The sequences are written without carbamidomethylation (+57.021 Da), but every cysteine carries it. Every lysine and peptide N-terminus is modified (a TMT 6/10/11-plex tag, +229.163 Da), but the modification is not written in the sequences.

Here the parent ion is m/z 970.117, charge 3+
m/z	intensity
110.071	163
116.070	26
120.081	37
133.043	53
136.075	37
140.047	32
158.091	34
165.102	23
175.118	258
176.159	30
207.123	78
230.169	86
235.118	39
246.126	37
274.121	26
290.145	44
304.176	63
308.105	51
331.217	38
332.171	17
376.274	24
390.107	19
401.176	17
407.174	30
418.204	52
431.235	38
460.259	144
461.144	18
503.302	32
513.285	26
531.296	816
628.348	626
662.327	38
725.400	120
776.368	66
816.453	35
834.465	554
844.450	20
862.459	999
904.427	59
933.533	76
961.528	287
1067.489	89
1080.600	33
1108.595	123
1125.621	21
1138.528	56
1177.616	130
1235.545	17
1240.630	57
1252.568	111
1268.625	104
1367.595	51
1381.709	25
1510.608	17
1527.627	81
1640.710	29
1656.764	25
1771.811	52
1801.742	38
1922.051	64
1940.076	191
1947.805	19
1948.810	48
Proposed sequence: TEAPPHVFCICDNAYQNMLQDR 65%; or TEAPPHVFCICDNAYQNLMQDR 35%
Labelled peaks (first sequence): 110.071 immonium H | 120.081 immonium F | 133.043 immonium C(cam) | 136.075 immonium Y | 158.091 y1-NH3 | 175.118 y1 | 207.123 internal PH-CO | 230.169 whole tag | 235.118 internal PH | 246.126 internal CI-CO | 274.121 internal CI | 290.145 y2 | 308.105 internal FC | 331.217 b1 | 332.171 internal PPH | 390.107 internal CDN | 401.176 y3-NH3 | 407.174 internal VFC | 418.204 y3 | 460.259 b2 | 461.144 internal CDNA | 503.302 a3 | 513.285 b3-H2O | 531.296 b3 | 628.348 b4 | 662.327 y5 | 725.400 b5 | 776.368 y6 | 834.465 a6 | 844.450 b6-H2O | 862.459 b6 | 904.427 y7 | 933.533 a7 | 961.528 b7 | 1067.489 y8 | 1080.600 a8 | 1108.595 b8 | 1138.528 y9 | 1235.545 y10-NH3 | 1240.630 a9 | 1252.568 y10 | 1268.625 b9 | 1367.595 y11 | 1381.709 b10 | 1510.608 y12-NH3 | 1527.627 y12 | 1640.710 y13 | 1656.764 b12 | 1947.805 y15

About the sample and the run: The sample was sourced from Nematostella vectensis. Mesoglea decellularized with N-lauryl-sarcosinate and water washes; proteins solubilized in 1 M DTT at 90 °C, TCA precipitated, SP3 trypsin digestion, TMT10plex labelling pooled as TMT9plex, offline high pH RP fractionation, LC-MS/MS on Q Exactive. Experimental condition: material: decellularized mesoglea (extracellular matrix). Digestion of the proteins employed trypsin. Instrument used: Q Exactive.